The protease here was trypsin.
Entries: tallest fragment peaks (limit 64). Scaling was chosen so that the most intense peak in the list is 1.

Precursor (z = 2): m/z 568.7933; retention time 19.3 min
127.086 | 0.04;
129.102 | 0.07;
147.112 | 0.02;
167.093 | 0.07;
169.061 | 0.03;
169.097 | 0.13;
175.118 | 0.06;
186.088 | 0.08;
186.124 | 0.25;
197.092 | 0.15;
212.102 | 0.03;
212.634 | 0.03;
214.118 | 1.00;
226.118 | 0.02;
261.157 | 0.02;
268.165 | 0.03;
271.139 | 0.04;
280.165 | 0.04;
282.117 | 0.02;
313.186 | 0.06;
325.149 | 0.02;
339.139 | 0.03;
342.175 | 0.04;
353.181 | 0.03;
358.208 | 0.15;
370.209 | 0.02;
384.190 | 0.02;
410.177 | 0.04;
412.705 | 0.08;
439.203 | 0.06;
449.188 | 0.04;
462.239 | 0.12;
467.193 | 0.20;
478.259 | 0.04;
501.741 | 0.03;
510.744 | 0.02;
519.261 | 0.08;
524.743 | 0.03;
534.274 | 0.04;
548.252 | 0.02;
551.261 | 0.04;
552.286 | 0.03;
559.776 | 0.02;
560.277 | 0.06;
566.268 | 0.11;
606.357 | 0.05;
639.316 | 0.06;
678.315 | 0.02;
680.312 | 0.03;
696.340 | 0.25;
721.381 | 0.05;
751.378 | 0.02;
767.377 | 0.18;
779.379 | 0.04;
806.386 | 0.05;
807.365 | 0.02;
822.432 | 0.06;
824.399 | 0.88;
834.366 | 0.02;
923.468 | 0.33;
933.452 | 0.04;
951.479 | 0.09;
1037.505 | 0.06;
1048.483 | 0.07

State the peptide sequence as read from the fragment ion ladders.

Precursor at m/z 568.7933 and 2+, hence neutral mass 1135.572 Da.

The y series is read from the C-terminus and starts from water plus a proton (19.018):
y1 147.112: +128.094 = K
y2 261.157: +114.045 = N
y3 358.208: +97.051 = P
y4 552.286: +194.078 = H(+57.02)
y5 639.316: +87.030 = S
y6 696.340: +57.024 = G
y7 767.377: +71.037 = A
y8 824.399: +57.022 = G
y9 923.468: +99.069 = V
y10 1037.505: +114.037 = N
MH+ - last y ion: 99.07 = V

Here is the b series, read from the N-terminus and starting from a proton (1.007):
b2 214.118: +213.111 = a mass that would fit G + R, or N + V
b3 313.186: +99.068 = V
b4 370.209: +57.023 = G
b? 779.379: +409.170 = an unread stretch
From the last b ion up to MH+ less water: 339.19 = an unread stretch

Answer: the peptide is VNVGAGSH[Carbamidomethyl]PNK, with calculated mass 1135.573 Da.

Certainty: 90%
Assignments: 129.102 [y1-H2O]; 147.112 [y1]; 186.088 [int GAG]; 186.124 [a2]; 197.092 [b2-NH3]; 212.102 [int PN]; 214.118 [b2]; 261.157 [y2]; 271.139 [int NVG]; 282.117 [int SH[Carbamidomethyl]]; 313.186 [b3]; 339.139 [int GSH[Carbamidomethyl]]; 342.175 [int NVGA]; 353.181 [b4-NH3]; 358.208 [y3]; 370.209 [b4]; 384.190 [y7 2+]; 410.177 [int AGSH[Carbamidomethyl]]; 412.705 [y8 2+]; 462.239 [y9 2+]; 510.744 [y10-NH3 2+]; 519.261 [y10 2+]; 534.274 [y4-H2O]; 552.286 [y4]; 560.277 [precursor-NH3 2+]; 639.316 [y5]; 696.340 [y6]; 751.378 [a8]; 767.377 [y7]; 779.379 [b8]; 806.386 [y8-H2O]; 807.365 [y8-NH3]; 824.399 [y8]; 923.468 [y9]; 1037.505 [y10]